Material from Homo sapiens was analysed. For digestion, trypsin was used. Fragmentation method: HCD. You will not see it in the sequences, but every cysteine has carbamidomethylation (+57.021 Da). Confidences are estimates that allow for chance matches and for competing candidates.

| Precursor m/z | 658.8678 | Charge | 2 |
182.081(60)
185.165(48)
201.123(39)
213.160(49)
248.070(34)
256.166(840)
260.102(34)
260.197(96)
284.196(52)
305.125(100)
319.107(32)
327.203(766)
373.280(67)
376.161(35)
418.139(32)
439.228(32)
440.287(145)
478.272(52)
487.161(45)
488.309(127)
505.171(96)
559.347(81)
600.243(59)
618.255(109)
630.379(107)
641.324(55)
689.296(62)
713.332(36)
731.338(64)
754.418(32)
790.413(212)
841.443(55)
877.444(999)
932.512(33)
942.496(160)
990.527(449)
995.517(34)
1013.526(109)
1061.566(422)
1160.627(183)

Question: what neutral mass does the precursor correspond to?
It comes to 1315.721 Da, via (m/z − 1.00728) × 2.

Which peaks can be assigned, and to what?
260.197,y2 +LK
373.280,y3 +I
488.309,y4 +D
559.347,y5 +A
630.379,y6 +A
790.413,y7 +C
877.444,y8 +S
439.228,y8++
990.527,y9 +I
1061.566,y10 +A
1160.627,y11 +V
256.166,b2 +(+43.01)-IV
327.203,b3 +A
440.287,b4 +I
201.123,int IS
248.070,int SC
284.196,int VAI
319.107,int SCA
418.139,int CAAD

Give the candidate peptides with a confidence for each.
{"(+43.01)-IVAISCAADILK": "99%"}

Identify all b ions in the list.
b2, b3 and b4.

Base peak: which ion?
m/z 877.444 is y8: the last 8 residues (SCAADILK), charge 1+.